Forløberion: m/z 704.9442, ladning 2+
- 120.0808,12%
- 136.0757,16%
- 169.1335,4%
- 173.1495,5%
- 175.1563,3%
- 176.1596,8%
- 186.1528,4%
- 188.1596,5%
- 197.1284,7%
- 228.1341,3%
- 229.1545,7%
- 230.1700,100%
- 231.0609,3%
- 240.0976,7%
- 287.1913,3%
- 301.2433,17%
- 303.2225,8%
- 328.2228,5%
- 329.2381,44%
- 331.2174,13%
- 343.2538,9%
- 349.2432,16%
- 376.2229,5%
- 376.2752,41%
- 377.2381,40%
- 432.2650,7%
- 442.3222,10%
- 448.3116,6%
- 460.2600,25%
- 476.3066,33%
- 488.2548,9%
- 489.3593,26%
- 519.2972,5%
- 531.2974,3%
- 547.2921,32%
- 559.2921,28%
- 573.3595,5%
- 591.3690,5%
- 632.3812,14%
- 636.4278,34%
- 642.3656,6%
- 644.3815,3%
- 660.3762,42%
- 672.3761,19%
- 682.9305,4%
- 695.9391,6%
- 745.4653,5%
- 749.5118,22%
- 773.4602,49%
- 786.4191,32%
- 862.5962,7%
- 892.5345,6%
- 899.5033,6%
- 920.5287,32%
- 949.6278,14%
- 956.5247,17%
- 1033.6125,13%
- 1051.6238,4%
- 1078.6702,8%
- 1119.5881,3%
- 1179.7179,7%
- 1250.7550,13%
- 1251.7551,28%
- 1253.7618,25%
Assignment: [TMT6plex]-TESLLFLK[TMT6plex]
Assignment confidence: 0.99
Modified residues: a TMT 6/10/11-plex tag on the N-terminus and a TMT 6/10/11-plex tag on K8
Formula: C61[13C]8H115N11[15N]2O17
Calculated mass: 1407.8743 Da
Error: -0.3 ppm
Protein's organism: Drosophila melanogaster
Residues whose order the peaks leave open: none
What each peak is:
Imm-F	120.0808
tag ion	230.1700
a1	303.2225
b1	331.2174
y1	376.2752
a2	432.2650
b2	460.2600
y2	489.3593
a3	519.2972
b3	547.2921
a4	632.3812
y3	636.4278
b4-H2O	642.3656
b4	660.3762
precursor-H2O 2+	695.9391
a5	745.4653
y4	749.5118
b5	773.4602
y5	862.5962
a6	892.5345
b6	920.5287
y6	949.6278
b7	1033.6125
y7	1078.6702

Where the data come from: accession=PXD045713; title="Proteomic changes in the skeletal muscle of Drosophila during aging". Organism: Drosophila melanogaster. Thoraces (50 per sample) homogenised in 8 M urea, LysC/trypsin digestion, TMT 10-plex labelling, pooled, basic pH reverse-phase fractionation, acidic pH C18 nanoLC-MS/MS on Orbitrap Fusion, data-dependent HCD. Experimental condition: run type: fraction series; strain: w1118; material: thorax (skeletal muscle), male; mixed conditions: age 1 week and 8 weeks; fraction: 7. Digestion was done with trypsin. The peptide ions were fragmented by HCD; the mass spectrometer was Orbitrap Fusion.